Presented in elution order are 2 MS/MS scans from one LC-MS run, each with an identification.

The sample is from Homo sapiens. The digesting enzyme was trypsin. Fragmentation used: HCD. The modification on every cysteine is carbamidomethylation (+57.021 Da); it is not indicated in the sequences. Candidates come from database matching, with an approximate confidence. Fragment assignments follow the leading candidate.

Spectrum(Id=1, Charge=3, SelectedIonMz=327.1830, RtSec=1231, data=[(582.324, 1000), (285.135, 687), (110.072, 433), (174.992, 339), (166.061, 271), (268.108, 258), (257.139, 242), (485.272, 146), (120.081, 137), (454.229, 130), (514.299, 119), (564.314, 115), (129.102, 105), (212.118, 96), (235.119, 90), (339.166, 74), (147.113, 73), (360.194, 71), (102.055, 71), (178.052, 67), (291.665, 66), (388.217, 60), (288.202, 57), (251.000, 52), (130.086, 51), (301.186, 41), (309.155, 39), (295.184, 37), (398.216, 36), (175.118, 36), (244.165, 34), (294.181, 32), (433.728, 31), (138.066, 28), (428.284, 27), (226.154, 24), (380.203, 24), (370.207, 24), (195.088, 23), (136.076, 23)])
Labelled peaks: 582.324 [y6], 285.135 [internal-FH], 110.072 [imm H], 257.139 [internal-FH-CO], 485.272 [y5], 120.081 [imm F], 564.314 [y6-H2O], 129.102 [y1-H2O], 235.119 [internal-HP], 339.166 [internal-PPSG], 147.113 [y1], 360.194 [y7 2+], 291.665 [y6 2+], 388.217 [y4], 130.086 [y1-NH3], 301.186 [y3], 398.216 [b3], 244.165 [y2], 433.728 [y8 2+], 226.154 [y2-H2O], 380.203 [b3-H2O], 370.207 [y4-H2O]
Top hit: IFHPPSGPK (very strong, 99%)

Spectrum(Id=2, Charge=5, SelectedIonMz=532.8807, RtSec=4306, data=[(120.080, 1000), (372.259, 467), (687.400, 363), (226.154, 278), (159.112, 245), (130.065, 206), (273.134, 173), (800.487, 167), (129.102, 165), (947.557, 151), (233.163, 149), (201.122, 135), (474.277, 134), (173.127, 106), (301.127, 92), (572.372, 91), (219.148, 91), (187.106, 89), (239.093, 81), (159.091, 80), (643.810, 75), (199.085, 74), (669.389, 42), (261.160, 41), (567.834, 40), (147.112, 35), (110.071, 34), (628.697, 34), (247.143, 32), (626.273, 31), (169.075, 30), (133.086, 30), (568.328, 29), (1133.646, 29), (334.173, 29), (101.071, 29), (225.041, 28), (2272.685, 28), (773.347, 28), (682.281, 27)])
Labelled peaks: 120.080 [imm F], 372.259 [y3], 687.400 [y6], 226.154 [internal-PK], 159.112 [internal-SV-CO], 273.134 [a2], 800.487 [y7], 129.102 [y1-H2O], 947.557 [y8], 233.163 [internal-FI-CO], 201.122 [internal-SL], 474.277 [y8 2+], 173.127 [internal-SL-CO], 301.127 [b2], 572.372 [y5], 219.148 [internal-VF-CO], 187.106 [internal-SV], 159.091 [imm W], 669.389 [y6-H2O], 261.160 [internal-FI], 147.112 [y1], 110.071 [imm H], 247.143 [internal-VF], 1133.646 [y10], 334.173 [internal-SVF], 101.071 [imm Q]
Top hit: NWEEVHKEFQSLSVFIDSIPKK (strong, 90%)